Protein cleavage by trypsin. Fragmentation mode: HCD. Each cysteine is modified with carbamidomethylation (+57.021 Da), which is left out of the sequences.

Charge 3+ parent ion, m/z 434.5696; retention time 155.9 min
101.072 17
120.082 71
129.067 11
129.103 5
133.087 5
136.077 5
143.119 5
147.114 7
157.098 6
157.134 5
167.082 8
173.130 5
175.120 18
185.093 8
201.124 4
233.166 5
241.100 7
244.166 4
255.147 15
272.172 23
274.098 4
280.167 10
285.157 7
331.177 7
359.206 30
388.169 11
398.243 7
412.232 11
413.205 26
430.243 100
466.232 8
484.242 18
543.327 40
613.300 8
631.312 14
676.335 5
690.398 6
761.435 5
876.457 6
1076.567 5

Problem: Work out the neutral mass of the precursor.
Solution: (m/z − 1.00728) × 3 = 1300.687 Da.

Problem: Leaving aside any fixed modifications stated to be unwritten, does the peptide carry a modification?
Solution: No modification to report.

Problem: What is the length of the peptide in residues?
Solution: Number of residues: 13.

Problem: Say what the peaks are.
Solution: 175.120 -> y1, 272.172 -> y2, 359.206 -> y3, 430.243 -> y4, 543.327 -> y5, 690.398 -> y6, 761.435 -> y7, 876.457 -> y8, 129.067 -> b2, 255.147 -> y2-NH3, 412.232 -> y4-H2O, 101.072 -> a2, 157.098 -> internal PS-CO, 167.082 -> internal PS-H2O, 173.130 -> internal SL-CO, 185.093 -> internal PS, 201.124 -> internal SL, 413.205 -> internal PSLD, 484.242 -> internal PSLDA, 631.312 -> internal PSLDAF, 120.082 -> F immonium

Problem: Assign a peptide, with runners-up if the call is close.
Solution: GAPSLDAFLASPR (prob. 0.99)

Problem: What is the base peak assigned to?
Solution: That's y4 at m/z 430.243, in other words the last 4 residues (ASPR), charge 1+.

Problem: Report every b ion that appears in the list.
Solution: b2.